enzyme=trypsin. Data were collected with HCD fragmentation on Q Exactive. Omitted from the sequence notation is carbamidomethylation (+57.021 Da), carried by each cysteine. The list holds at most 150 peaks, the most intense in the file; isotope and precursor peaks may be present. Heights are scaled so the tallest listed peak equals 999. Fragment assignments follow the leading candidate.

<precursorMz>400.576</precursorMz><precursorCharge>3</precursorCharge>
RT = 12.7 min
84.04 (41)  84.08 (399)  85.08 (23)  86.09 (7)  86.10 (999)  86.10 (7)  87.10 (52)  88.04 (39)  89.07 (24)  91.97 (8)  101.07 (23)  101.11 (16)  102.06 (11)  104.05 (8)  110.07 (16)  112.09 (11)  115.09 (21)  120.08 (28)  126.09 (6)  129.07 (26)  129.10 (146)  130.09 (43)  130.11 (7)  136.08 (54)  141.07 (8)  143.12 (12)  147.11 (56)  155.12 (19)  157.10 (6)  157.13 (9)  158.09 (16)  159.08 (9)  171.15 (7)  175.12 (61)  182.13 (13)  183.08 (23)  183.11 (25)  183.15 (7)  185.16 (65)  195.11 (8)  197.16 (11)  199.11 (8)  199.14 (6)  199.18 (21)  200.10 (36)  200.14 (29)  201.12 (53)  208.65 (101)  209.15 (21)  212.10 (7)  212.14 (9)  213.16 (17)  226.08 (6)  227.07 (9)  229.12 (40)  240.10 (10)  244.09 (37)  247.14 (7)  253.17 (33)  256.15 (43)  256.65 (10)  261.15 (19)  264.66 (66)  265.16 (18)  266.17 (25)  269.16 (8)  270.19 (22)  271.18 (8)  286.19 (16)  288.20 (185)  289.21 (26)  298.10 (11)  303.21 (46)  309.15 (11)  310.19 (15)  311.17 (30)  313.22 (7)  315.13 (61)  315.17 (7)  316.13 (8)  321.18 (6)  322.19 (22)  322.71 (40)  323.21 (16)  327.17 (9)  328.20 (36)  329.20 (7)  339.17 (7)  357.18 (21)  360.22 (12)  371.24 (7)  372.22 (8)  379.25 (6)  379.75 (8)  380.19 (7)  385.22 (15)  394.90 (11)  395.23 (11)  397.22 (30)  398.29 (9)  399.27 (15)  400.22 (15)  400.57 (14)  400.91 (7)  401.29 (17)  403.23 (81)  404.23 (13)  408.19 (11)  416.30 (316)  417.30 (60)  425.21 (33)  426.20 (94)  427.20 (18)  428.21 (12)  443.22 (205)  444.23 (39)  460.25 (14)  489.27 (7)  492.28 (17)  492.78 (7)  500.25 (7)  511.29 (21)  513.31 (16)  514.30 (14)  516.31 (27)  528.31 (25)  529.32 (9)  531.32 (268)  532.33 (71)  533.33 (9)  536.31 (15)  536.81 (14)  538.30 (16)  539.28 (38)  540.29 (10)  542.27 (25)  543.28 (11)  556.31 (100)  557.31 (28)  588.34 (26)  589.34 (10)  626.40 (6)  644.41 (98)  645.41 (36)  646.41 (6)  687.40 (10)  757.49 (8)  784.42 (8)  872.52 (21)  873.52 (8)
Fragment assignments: 84.04 Q-NH3 immonium, 84.08 K-NH3 immonium, 85.08 K-NH3 immonium isotope, 86.10 L/I immonium, 87.10 L/I immonium isotope, 88.04 D immonium, 101.07 Q immonium, 101.11 a1, 112.09 R-NH3 immonium, 129.10 y1-H2O, 130.09 y1-NH3, 130.11 y1-H2O isotope, 147.11 y1, 182.13 b2-H2O, 183.11 b2-NH3, 200.10 internal AQ, 200.14 b2, 201.12 internal DI-CO, 208.65 y3++, 209.15 y3++ isotope, 229.12 internal DI, 244.09 internal QD, 266.17 y4++, 270.19 internal IR, 286.19 y2-NH3, 303.21 y2, 310.19 b3-H2O, 311.17 b3-NH3, 315.13 internal AQD, 316.13 internal AQD isotope, 322.71 y5++, 323.21 y5++ isotope, 328.20 b3, 329.20 b3 isotope, 357.18 internal QDI, 379.25 y6++, 385.22 internal DIR, 394.90 p-NH3+++, 395.23 p-NH3+++ isotope, 398.29 y3-H2O, 400.57 p+++, 400.91 p+++ isotope, 416.30 y3, 417.30 y3 isotope, 425.21 b4-H2O, 426.20 b4-NH3, 427.20 b4-NH3 isotope, 428.21 internal AQDI, 443.22 b4, 444.23 b4 isotope, 492.28 y8-NH3++, 492.78 y8-NH3++ isotope, 513.31 y4-H2O, 514.30 y4-NH3, 528.31 a5, 529.32 a5 isotope, 531.32 y4, 532.33 y4 isotope, 533.33 y4 2nd isotope, 536.31 y9++, 536.81 y9++ isotope, 538.30 b5-H2O, 539.28 b5-NH3, 540.29 b5-NH3 isotope, 556.31 b5, 557.31 b5 isotope, 626.40 y5-H2O, 644.41 y5, 645.41 y5 isotope, 646.41 y5 2nd isotope, 757.49 y6, 784.42 b7, 872.52 y7, 873.52 y7 isotope
Likeliest peptide: KAQDILDIRK 99%
Modifications: none
Molecular formula: C52H94N16O16
Monoisotopic mass: 1198.7034 Da
Measured neutral mass: 1198.706 Da
Stretches of unproven order: none